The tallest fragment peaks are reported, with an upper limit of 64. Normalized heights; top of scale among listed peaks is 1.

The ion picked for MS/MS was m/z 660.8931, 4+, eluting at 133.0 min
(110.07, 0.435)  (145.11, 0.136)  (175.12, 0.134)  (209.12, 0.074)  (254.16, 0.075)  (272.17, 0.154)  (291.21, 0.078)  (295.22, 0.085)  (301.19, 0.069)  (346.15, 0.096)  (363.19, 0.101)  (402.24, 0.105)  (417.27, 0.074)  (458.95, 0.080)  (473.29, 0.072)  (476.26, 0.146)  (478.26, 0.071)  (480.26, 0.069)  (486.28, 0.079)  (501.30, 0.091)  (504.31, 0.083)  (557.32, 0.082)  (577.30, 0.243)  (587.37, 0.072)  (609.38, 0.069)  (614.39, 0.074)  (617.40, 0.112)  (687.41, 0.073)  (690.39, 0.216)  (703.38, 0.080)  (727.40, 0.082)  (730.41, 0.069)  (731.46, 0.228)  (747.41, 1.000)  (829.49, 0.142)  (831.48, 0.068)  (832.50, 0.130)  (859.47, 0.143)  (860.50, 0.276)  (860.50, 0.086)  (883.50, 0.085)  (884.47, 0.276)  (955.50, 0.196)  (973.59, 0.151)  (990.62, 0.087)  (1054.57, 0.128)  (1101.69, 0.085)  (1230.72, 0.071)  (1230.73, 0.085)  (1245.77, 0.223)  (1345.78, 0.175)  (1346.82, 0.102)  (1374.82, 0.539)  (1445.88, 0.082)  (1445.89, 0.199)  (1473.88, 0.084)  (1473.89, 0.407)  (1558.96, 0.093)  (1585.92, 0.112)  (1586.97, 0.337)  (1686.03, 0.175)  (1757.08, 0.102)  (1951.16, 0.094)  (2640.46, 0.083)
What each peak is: 175.12 y1 +R, 363.19 y3 +GM, 476.26 y4 +L, 577.30 y5 +T, 690.39 y6 +L, 747.41 y7 +G, 884.47 y8 +H, 955.50 y9 +A, 478.26 y9²⁺, 1054.57 y10 +V, 731.46 b4, 860.50 b5 +E, 973.59 b6 +I, 1245.77 b7 +K(itraq4), 1374.82 b8 +E, 458.95 b8³⁺, 1473.89 b9 +V, 1586.97 b10 +L, 1686.03 b11 +V, 1757.08 b12 +A, 1951.16 b14 +HG, 346.15 y3-NH3, 614.39 b7-H2O²⁺, 1346.82 a8, 1445.89 a9, 402.24 int(K(itraq4)E), 110.07 H immonium, 145.11 cleaved tag
First choice: (itraq4)-K(itraq4)SLNEIK(itraq4)EVLVAHGLTLGMR - 99%
Modifications: an iTRAQ 4-plex tag on the N-terminus, an iTRAQ 4-plex tag on K1 and an iTRAQ 4-plex tag on K7
Formula: C109[13C]9H206N31[15N]3O31S
Precursor mass error: -3.4 ppm
Matched intensity: 64%
Bond coverage: 15 of 19
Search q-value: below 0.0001
Protein: DNA-directed RNA polymerase subunit alpha (rpoA, A0A2W1K6M9)
Location: 296-315
Species: Acidithiobacillus ferrooxidans
Neutral mass: 2639.543 Da
Residues whose order the peaks leave open: K1-N4, G18-M19

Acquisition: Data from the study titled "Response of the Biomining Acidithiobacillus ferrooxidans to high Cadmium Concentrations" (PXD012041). In terms of species, the sample is from Acidithiobacillus ferrooxidans ATCC 53993. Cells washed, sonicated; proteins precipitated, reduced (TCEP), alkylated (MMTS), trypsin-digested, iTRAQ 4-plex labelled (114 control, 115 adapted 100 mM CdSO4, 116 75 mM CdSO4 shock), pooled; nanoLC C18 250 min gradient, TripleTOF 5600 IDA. Experimental condition: strain: ATCC 53993; material: cells; itraq mix: control (114), adapted to 100 mM CdSO4 (115), 60 min shock in 75 mM CdSO4 (116). Proteolysis: trypsin. The experiment used TripleTOF 5600 as its mass spectrometer.